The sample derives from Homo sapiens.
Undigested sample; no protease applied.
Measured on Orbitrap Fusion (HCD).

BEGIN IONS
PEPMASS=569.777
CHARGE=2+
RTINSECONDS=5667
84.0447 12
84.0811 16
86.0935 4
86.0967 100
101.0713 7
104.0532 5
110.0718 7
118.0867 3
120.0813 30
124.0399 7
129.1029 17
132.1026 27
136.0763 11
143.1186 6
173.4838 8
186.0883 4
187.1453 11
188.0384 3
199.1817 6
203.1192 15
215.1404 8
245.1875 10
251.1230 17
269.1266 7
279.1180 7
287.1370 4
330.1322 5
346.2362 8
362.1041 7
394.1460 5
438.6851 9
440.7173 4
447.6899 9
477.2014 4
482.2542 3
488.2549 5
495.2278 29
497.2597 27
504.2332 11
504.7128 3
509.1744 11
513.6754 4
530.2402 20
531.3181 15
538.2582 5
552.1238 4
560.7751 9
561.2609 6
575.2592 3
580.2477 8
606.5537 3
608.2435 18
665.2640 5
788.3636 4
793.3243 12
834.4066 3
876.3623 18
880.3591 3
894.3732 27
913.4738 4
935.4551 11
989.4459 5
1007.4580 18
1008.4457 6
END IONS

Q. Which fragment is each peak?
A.
y1: 132.1026
y2: 245.1875
y3: 346.2362
y5: 531.3181
b2: 279.1180
b3: 394.1460
b4: 509.1744
b5: 608.2435
b6: 665.2640
b7: 793.3243
b8: 894.3732
b9: 1007.4580
b8-H2O: 876.3623
b9-H2O: 989.4459
a2: 251.1230
a5: 580.2477
p-H2O^2: 560.7751
internal-GQ: 186.0883
internal-TL-CO: 187.1453
internal-TL: 215.1404
internal-GQT-H2O: 269.1266
internal-GQT: 287.1370
internal-DDV: 330.1322
internal-MDD: 362.1041
immonium Q-NH3: 84.0447
immonium L/I: 86.0967
immonium Q: 101.0713
immonium M: 104.0532
immonium F: 120.0813

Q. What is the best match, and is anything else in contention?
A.
1) FMDDVGQTLL 99%

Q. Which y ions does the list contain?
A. y1, y2, y3 and y5.

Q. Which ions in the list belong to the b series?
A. b2, b3, b4, b5, b6, b7, b8 and b9.

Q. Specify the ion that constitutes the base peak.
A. The peak at m/z 86.0967 comes from immonium L/I, that is, the immonium ion of leucine or isoleucine.

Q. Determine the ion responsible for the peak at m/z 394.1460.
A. The peak at m/z 394.1460 is assigned to b3, which represents the first 3 residues (FMD), charge 1+.